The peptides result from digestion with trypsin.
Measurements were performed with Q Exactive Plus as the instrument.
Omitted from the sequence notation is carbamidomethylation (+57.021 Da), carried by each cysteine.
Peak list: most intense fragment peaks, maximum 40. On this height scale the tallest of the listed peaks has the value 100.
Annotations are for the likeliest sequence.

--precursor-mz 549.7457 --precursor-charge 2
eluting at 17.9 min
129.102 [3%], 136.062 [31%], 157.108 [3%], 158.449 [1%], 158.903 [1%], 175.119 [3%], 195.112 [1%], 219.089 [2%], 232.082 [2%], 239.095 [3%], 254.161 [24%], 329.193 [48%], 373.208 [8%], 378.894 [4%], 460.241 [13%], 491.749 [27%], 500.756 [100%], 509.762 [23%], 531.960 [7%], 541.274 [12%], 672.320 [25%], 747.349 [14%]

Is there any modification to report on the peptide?
Yes. What should be reported: phosphorylation on S4.

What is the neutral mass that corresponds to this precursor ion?
It is 1097.477 Da, since (m/z − 1.00728) × 2 gives that value.

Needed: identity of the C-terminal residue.
Arginine, written R.

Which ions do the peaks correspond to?
  175.119 y1
  329.193 y3
  541.274 y5
  254.161 b2
  157.108 y1-H2O
  747.349 y7-H3PO4
  373.208 b3-H2O
  460.241 b4-H3PO4
  672.320 b6-H3PO4
  500.756 precursor-H3PO4++

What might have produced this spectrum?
{"RPHS[Phospho]PDGPR": "very strong"}

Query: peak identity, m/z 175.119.
The peak at m/z 175.119 belongs to y1, i.e. the last residue (R), charge 1+.

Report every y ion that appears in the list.
y1, y3 and y5.

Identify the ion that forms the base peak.
m/z 500.756 = precursor-H3PO4++; the whole peptide after loss of phosphoric acid.